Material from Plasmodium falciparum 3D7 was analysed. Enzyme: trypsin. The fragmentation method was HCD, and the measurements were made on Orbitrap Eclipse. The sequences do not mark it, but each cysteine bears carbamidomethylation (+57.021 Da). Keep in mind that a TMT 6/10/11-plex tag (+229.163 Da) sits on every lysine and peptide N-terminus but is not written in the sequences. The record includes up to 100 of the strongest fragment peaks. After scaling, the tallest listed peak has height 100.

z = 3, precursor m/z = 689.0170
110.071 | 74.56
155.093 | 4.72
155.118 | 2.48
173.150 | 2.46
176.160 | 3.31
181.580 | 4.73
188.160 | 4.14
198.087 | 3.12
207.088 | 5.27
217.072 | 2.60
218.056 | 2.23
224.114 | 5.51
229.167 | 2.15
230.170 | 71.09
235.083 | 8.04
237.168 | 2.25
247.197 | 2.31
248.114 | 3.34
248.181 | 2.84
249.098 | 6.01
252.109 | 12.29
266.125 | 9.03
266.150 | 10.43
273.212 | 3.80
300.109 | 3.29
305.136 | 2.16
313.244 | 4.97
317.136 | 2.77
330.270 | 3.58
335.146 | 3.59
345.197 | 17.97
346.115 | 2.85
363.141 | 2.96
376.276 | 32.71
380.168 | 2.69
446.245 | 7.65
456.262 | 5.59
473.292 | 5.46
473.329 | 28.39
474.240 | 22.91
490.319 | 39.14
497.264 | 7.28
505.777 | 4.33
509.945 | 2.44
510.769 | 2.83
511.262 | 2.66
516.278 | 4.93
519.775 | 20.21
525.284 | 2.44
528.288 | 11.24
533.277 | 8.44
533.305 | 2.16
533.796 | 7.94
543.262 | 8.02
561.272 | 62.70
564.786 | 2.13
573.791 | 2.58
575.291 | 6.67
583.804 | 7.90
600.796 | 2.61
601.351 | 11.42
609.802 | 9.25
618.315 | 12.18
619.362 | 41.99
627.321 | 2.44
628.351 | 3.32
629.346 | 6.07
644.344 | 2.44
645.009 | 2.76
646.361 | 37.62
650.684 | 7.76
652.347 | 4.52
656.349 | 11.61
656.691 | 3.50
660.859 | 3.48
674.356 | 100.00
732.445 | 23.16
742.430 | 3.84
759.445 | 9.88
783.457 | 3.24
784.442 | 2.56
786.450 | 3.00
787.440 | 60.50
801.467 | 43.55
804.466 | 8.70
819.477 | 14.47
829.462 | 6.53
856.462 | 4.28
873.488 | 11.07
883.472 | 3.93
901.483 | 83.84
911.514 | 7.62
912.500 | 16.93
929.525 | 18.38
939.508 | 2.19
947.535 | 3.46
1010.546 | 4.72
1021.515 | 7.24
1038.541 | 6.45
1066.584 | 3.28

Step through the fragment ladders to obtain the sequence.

For the precursor at m/z 689.0170 in charge state 3+, the neutral mass is 2064.029 Da.

Starting from water plus a proton (19.018), the y series reads from the C-terminus:
y1 376.276: +357.258 = K(+229.16)
y2 490.319: +114.043 = N
y3 619.362: +129.043 = E
y4 732.445: +113.083 = L/I
Spacing between the final y ion and MH+: 1332.59 = a gap, not read here

b series, N-terminal end first, starting from the mass of a proton (1.007):
b1 345.197: +344.190 = D with the terminal +229.16
b2 474.240: +129.043 = E
b3 561.272: +87.032 = S
b4 674.356: +113.084 = L/I
b5 787.440: +113.084 = L/I
b6 901.483: +114.043 = N
b7 1038.541: +137.058 = H

From b 1038.541, y 732.445 and the neutral mass: 295.06 = a gap, not read here

What the steps support is DESLLNH(295.06 Da)LENK; they leave the rest open. Any L could be I.

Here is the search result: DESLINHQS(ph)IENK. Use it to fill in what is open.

295.06 = QS(ph) (calculated 295.057)
Peptide mass: 2064.029 Da (calculated).

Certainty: confident
Peak identities:
| m/z | ion |
|---|---|
| 110.071 | immonium H |
| 224.114 | int(NH-CO) |
| 230.170 | intact tag |
| 252.109 | int(NH) |
| 266.125 | int(HQ) |
| 345.197 | b1 |
| 376.276 | y1 |
| 380.168 | int(NHQ) |
| 446.245 | a2 |
| 473.292 | y2-NH3 |
| 474.240 | b2 |
| 490.319 | y2 |
| 510.769 | b7-H2O^2 |
| 511.262 | b7-NH3^2 |
| 519.775 | b7^2 |
| 533.277 | a3 |
| 533.796 | y7-H3PO4^2 |
| 543.262 | b3-H2O |
| 561.272 | b3 |
| 575.291 | b8-NH3^2 |
| 583.804 | b8^2 |
| 601.351 | y3-H2O |
| 618.315 | b9-H3PO4^2 |
| 619.362 | y3 |
| 646.361 | a4 |
| 674.356 | b4 |
| 732.445 | y4 |
| 759.445 | a5 |
| 787.440 | b5 |
| 801.467 | y5-H3PO4 |
| 873.488 | a6 |
| 883.472 | b6-H2O |
| 901.483 | b6 |
| 929.525 | y6-H3PO4 |
| 1010.546 | a7 |
| 1021.515 | b7-NH3 |
| 1038.541 | b7 |
| 1066.584 | y7-H3PO4 |